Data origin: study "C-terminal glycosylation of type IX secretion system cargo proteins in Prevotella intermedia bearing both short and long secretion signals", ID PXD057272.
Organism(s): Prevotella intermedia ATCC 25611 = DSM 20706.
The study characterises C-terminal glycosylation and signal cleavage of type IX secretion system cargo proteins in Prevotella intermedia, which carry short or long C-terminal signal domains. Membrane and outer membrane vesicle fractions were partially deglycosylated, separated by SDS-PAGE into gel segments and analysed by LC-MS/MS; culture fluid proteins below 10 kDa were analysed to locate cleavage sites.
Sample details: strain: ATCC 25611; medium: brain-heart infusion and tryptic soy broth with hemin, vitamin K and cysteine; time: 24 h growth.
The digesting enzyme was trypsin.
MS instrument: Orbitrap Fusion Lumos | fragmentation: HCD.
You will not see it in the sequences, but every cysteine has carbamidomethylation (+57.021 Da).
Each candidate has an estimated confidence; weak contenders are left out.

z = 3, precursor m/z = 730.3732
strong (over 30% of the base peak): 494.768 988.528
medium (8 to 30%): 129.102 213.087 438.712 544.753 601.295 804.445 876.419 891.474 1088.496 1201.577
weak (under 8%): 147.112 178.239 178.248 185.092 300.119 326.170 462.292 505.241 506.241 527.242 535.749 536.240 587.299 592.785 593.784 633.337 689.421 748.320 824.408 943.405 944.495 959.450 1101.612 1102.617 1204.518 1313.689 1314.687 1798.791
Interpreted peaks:
147.112 y1+ +K
462.292 y4+ +TTL
689.421 y6+ +VQ
804.445 y7+ +D
891.474 y8+ +S
988.528 y9+ +P
494.768 y9++
1101.612 y10+ +I
1313.689 y12+ +PD
505.241 b4+
633.337 b5+ +K
876.419 b7+ +QD
438.712 b7++
1088.496 b9+ +PD
544.753 b9++
1201.577 b10+ +I
601.295 b10++
129.102 y1-H2O+
535.749 b9-H2O++
536.240 b9-NH3++
592.785 b10-NH3++
185.092 PS internal
213.087 DP internal
300.119 PSD internal
326.170 PDI internal
527.242 PSDVQ internal
1102.617 y10+ M+1
1314.687 y12+ M+1
Peptide matches:
  KNDFKQDPDIPSDVQTTLK, 0.99
Elemental formula: C95H153N25O34
Calculated monoisotopic mass: 2188.1012 Da
Error: -1.6 ppm
Intensity explained: 86%
Cleavages seen: 10 of 18
Observed mass: 2188.098 Da
Order not shown by the fragments: K1-F4, Q6-D7, P8-D9, V14-Q15, T16-L18